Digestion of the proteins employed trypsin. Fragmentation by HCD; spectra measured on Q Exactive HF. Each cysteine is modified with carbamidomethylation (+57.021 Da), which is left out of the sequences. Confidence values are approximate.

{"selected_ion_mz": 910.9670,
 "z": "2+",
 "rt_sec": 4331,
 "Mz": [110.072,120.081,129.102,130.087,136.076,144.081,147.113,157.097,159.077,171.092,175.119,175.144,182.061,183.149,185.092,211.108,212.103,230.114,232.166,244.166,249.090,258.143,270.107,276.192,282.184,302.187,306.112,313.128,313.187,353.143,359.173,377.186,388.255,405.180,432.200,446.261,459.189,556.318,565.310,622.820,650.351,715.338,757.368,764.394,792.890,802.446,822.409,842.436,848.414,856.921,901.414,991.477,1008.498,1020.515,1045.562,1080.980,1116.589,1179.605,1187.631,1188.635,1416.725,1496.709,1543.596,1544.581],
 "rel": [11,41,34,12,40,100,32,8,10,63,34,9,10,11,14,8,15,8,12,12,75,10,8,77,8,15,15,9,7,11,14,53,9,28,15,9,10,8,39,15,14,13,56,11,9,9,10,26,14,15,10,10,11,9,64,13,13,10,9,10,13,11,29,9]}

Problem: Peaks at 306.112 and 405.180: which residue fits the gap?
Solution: The distance between the peaks is 99.068, which fits the residue mass of valine (V), 99.068.

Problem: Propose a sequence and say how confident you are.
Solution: M(+15.99)TGVASAAAPLANGFDIAK
Estimated probability: 99%

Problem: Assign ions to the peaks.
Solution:
* 120.08 = immonium F
* 129.10 = y(1)-H2O
* 130.09 = y(1)-NH3
* 147.11 = y(1)
* 185.09 = b(2)-CH4SO
* 212.10 = internal ASA-H2O
* 230.11 = internal ASA
* 249.09 = b(2)
* 258.14 = internal TGV
* 306.11 = b(3)
* 377.19 = a(4)
* 405.18 = b(4)
* 446.26 = y(4)
* 650.35 = y(6)
* 764.39 = y(7)
* 1045.56 = y(10)
* 1187.63 = y(12)
* 1188.64 = y(12) 13C